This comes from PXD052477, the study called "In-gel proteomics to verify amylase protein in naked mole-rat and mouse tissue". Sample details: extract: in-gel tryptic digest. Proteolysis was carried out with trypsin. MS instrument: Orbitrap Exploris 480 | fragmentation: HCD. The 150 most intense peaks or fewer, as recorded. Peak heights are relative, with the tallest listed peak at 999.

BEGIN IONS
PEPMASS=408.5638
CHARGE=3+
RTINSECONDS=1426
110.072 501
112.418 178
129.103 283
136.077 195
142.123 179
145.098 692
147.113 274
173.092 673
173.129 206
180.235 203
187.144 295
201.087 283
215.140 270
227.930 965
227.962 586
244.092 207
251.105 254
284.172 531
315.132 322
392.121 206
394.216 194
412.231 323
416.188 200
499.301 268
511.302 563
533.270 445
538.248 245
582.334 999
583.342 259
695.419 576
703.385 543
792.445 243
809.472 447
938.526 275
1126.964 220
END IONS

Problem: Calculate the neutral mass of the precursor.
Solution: 1222.670 Da. Working: subtract the proton mass 1.00728 from the m/z, then multiply by 3.

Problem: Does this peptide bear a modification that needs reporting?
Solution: No, none to report.

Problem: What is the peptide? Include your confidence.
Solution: LTAENLAVQHK, near certain

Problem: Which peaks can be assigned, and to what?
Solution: immonium H at 110.072, y1-18 at 129.103, y1 at 147.113, a2 at 187.144, b2 at 215.140, y2 at 284.172, AEN internal at 315.132, y3 at 412.231, y4 at 511.302, y5 at 582.334, y5+i at 583.342, y6 at 695.419, y7-17 at 792.445, y7 at 809.472